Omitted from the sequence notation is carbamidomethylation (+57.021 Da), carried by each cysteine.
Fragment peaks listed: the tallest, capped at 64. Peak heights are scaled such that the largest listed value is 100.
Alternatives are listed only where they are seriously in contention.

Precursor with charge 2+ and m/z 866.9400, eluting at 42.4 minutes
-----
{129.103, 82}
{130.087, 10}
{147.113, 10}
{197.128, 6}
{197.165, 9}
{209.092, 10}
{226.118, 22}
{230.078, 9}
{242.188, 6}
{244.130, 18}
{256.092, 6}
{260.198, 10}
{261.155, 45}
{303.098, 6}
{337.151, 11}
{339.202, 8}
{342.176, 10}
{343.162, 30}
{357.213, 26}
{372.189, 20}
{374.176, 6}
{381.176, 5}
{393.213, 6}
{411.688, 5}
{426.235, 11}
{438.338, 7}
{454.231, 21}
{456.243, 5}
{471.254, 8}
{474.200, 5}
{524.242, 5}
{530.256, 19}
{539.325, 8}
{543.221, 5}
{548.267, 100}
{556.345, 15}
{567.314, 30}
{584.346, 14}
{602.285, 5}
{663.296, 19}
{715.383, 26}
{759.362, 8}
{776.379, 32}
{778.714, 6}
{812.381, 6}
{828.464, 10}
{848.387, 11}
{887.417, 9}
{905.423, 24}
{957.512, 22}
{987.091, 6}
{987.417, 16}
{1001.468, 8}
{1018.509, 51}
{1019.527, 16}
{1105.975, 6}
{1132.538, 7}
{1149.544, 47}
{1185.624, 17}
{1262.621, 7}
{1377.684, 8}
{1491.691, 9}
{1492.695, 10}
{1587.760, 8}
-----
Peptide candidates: {"KLDNLMLELDGTENK": "very high"}
Matched intensity: 78%
Cleavages seen: 11 of 14
Source protein: Gamma-enolase (ENO2, P09104)
Residues: 89-103
Protein's organism: Homo sapiens
Residues the ladder does not order: K1-L2, G11-E13
Explained peaks:
-----
{129.103, 82} (y1-H2O+)
{130.087, 10} (y1-NH3+)
{147.113, 10} (y1+)
{197.128, 6} (unknown)
{197.165, 9} (unknown)
{209.092, 10} (unknown)
{226.118, 22} (unknown)
{230.078, 9} (int(DN))
{242.188, 6} (b2+)
{244.130, 18} (y2-NH3+)
{256.092, 6} (unknown)
{260.198, 10} (unknown)
{261.155, 45} (y2+)
{303.098, 6} (unknown)
{337.151, 11} (unknown)
{339.202, 8} (b3-H2O+)
{342.176, 10} (unknown)
{343.162, 30} (int(LDN))
{357.213, 26} (b3+)
{372.189, 20} (y3-H2O+)
{374.176, 6} (int(MLE))
{381.176, 5} (unknown)
{393.213, 6} (unknown)
{411.688, 5} (unknown)
{426.235, 11} (unknown)
{438.338, 7} (unknown)
{454.231, 21} (b4-NH3+)
{456.243, 5} (int(LDNL))
{471.254, 8} (b4+)
{474.200, 5} (int(DNLM))
{524.242, 5} (unknown)
{530.256, 19} (y5-H2O+)
{539.325, 8} (unknown)
{543.221, 5} (unknown)
{548.267, 100} (y5+)
{556.345, 15} (a5+)
{567.314, 30} (b5-NH3+)
{584.346, 14} (b5+)
{602.285, 5} (unknown)
{663.296, 19} (y6+)
{715.383, 26} (b6+)
{759.362, 8} (y7-NH3+)
{776.379, 32} (y7+)
{778.714, 6} (unknown)
{812.381, 6} (unknown)
{828.464, 10} (b7+)
{848.387, 11} (unknown)
{887.417, 9} (y8-H2O+)
{905.423, 24} (y8+)
{957.512, 22} (b8+)
{987.091, 6} (unknown)
{987.417, 16} (unknown)
{1001.468, 8} (y9-NH3+)
{1018.509, 51} (y9+)
{1019.527, 16} (unknown)
{1105.975, 6} (unknown)
{1132.538, 7} (y10-NH3+)
{1149.544, 47} (y10+)
{1185.624, 17} (b10+)
{1262.621, 7} (y11+)
{1377.684, 8} (unknown)
{1491.691, 9} (y13+)
{1492.695, 10} (y13+ iso1)
{1587.760, 8} (y14-NH3+)
-----

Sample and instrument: The biological source of the sample is Homo sapiens. Fragmentation | HCD.